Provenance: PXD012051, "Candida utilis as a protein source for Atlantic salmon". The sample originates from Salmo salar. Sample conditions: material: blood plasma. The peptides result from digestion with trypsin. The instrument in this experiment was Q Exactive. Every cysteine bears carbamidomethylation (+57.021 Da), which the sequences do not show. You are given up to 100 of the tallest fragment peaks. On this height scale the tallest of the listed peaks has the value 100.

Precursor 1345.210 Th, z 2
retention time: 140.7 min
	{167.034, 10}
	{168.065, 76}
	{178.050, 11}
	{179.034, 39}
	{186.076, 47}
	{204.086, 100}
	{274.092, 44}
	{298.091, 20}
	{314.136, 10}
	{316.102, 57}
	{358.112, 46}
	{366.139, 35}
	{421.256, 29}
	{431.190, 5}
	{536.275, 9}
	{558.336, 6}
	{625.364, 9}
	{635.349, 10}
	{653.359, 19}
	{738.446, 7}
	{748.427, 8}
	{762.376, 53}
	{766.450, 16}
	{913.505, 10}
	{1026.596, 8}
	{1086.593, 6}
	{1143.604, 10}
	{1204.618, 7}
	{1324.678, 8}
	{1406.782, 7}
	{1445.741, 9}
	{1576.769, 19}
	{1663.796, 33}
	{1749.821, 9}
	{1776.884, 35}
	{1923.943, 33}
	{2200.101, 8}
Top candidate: LTSLTHLFLSMNQLTNLPEDVFR
Certainty: 0.90
Modified residues: none
Elemental formula: C121H193N31O36S
Calculated mass: 2688.3945 Da
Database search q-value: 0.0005
Source protein: Carboxypeptidase N subunit 2 (zgc:153913, A0A1S3QZ02)
Location: 291-313
Precursor neutral mass: 2688.405 Da
Order not fixed by the main ion series: L1-H6, N12-L17, P18-E19, V21-R23
Assigned peaks:
| m/z | ion |
|---|---|
| 421.256 | y3 |
| 536.275 | y4 |
| 762.376 | y6 |
| 1445.741 | y12 |
| 1576.769 | y13 |
| 1663.796 | y14 |
| 1776.884 | y15 |
| 1923.943 | y16 |
| 653.359 | b6 |
| 766.450 | b7 |
| 913.505 | b8 |
| 1026.596 | b9 |
| 635.349 | b6-H2O |
| 748.427 | b7-H2O |
| 625.364 | a6 |
| 738.446 | a7 |